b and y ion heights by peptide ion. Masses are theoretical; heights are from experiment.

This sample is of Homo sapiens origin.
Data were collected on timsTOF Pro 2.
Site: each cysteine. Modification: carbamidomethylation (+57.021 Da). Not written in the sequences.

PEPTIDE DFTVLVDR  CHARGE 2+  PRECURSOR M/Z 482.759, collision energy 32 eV
263.103=52 [b2]
364.150=100 [b3]
463.219=79 [b4]
601.367=74 [y5]
702.414=92 [y6]

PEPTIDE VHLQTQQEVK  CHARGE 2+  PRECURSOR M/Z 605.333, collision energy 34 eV
246.181=60 [y2]
350.219=100 [b3]
503.282=19 [y4]
631.341=47 [y5]
707.383=35 [b6]
732.389=32 [y6]
860.447=57 [y7]
964.485=39 [b8]
973.531=50 [y8]

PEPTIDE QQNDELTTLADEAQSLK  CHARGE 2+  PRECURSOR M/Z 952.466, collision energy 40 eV
475.287=75 [y4]
546.325=30 [y5]
615.237=42 [b5]
675.367=100 [y6]
728.321=27 [b6]
790.394=62 [y7]
829.369=9 [b7]
861.431=66 [y8]
974.515=97 [y9]
1043.500=40 [b9]
1075.563=17 [y10]
1176.611=8 [y11]
1647.807=9 [y15]

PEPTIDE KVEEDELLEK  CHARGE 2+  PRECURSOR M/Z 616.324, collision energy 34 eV
276.155=64 [y2]
389.239=94 [y3]
502.324=35 [y4]
631.366=100 [y5]
730.325=88 [b6]
746.393=53 [y6]
875.436=40 [y7]
1004.478=65 [y8]